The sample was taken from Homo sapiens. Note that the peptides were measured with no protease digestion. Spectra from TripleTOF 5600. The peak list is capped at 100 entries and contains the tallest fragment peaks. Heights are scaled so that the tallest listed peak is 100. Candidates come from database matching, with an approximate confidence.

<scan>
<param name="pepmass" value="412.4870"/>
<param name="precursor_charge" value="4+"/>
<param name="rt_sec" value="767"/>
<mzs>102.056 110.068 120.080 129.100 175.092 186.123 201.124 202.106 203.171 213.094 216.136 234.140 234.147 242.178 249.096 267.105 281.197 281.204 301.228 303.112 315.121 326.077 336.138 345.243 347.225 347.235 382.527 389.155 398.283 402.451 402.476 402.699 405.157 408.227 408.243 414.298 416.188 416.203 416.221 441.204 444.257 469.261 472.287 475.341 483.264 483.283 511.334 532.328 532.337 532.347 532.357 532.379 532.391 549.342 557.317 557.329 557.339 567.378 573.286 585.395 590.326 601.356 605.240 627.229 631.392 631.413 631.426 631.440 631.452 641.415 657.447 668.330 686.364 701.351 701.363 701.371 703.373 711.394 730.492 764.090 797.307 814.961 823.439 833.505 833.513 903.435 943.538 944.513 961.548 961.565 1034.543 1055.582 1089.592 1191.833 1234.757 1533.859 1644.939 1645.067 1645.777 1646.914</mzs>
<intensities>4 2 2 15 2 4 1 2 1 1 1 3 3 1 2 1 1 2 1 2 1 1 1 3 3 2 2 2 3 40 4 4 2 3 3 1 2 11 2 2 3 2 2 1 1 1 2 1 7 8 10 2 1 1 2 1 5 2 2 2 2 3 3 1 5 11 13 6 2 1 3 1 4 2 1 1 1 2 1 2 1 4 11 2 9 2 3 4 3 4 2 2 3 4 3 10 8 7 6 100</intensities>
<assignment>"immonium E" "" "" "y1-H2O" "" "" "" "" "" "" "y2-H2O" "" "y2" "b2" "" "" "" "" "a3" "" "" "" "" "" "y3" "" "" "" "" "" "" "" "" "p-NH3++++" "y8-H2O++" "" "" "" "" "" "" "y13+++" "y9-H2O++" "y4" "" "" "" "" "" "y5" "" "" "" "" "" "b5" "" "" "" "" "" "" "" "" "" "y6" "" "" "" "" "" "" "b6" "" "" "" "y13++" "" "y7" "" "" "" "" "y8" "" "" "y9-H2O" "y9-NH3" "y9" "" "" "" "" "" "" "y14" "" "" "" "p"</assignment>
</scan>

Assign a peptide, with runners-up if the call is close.
- IKSLDEQCVVGKISK 99%